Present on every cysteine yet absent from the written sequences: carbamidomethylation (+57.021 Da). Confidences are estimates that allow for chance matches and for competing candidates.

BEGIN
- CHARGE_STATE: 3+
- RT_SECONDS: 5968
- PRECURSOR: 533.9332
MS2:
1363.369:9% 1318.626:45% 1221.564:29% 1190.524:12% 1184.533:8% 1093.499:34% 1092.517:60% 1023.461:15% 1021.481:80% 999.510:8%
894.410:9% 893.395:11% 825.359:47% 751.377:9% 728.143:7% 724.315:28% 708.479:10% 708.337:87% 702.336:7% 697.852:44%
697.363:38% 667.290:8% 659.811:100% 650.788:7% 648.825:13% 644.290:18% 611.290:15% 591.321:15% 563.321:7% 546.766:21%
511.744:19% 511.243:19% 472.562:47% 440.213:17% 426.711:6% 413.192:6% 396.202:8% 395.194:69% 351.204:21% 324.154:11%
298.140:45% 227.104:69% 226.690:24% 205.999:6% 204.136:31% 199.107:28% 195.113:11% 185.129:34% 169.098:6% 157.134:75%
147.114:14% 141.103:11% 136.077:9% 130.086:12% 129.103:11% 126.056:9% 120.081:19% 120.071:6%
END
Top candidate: not identified

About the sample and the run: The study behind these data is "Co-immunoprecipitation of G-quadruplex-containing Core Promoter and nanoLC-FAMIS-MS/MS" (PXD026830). Sample: Homo sapiens. Conditions of this sample: strain: HEK293T; material: nuclear extract; extract: pull-down with biotinylated G4-containing core promoter DNA; treatment: vehicle (DMSO). Protease: trypsin. Acquisition: HCD on Orbitrap Exploris 480.